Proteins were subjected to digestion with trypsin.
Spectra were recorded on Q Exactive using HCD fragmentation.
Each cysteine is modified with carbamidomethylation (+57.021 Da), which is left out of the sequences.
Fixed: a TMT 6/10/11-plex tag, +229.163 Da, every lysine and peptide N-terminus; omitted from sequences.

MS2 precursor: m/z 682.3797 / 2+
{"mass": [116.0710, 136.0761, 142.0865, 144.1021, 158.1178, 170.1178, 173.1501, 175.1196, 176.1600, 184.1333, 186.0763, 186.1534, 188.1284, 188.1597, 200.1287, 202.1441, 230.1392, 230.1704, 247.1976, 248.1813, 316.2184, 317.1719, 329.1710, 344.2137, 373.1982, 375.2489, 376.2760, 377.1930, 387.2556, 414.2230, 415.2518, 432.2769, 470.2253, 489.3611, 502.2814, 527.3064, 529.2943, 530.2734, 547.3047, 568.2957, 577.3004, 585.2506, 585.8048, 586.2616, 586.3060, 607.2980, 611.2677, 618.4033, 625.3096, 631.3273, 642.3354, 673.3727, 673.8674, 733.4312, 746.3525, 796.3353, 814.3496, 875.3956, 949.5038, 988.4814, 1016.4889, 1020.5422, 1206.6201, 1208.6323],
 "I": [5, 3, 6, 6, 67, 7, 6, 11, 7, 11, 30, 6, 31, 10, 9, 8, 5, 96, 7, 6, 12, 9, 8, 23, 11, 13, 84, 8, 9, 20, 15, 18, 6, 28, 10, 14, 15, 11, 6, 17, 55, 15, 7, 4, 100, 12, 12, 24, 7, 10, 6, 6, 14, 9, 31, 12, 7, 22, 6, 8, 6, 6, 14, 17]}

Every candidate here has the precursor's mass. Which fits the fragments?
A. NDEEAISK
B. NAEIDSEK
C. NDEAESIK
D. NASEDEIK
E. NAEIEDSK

Final answer: D, NASEDEIK.

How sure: 99%
Assignments: 230.17 -> intact tag, 316.22 -> a1, 344.21 -> b1, 376.28 -> y1, 387.26 -> a2, 415.25 -> b2, 489.36 -> y2, 502.28 -> b3, 618.40 -> y3, 631.33 -> b4, 673.37 -> precursor-H2O(2+), 673.87 -> precursor-NH3(2+), 733.43 -> y4, 746.35 -> b5, 875.40 -> b6, 949.50 -> y6, 988.48 -> b7, 1020.54 -> y7